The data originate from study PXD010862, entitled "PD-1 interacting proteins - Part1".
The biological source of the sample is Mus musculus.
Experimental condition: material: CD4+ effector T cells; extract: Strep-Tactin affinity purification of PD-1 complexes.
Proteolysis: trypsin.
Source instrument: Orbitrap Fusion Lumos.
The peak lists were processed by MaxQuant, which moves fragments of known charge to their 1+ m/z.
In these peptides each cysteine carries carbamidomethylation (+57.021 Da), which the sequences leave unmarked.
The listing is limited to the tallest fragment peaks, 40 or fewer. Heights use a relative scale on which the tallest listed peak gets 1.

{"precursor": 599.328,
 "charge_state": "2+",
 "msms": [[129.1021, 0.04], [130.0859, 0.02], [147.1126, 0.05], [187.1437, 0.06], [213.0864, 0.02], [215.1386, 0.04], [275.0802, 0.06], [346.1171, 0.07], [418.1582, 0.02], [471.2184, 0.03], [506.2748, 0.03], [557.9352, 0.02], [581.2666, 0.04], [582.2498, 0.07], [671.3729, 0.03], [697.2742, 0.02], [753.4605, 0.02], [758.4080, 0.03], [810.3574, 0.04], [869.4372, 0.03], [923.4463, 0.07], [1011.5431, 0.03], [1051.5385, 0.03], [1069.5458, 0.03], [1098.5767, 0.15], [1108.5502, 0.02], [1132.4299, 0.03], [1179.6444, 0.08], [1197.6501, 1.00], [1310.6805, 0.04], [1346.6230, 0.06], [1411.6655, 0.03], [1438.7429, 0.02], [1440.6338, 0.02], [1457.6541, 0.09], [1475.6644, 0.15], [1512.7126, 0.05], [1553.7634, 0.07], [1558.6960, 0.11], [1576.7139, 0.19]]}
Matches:
1) VSEEHDILKK, confident
Calculated monoisotopic mass: 1196.6401 Da; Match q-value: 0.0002; Source protein: Hematopoietic lineage cell-specific protein (Hcls1, P49710); Location: 61-70; Species: Mus musculus; Neutral mass: 1196.641 Da; Residues whose order the peaks leave open: none
Ion assignments: 147.1126: y1; 753.4605: y6; 1011.5431: y8; 506.2748: y8^2; 1098.5767: y9; 582.2498: b5; 697.2742: b6; 810.3574: b7; 923.4463: b8; 1051.5385: b9; 129.1021: y1-H2O; 130.0859: y1-NH3; 1197.6501: parent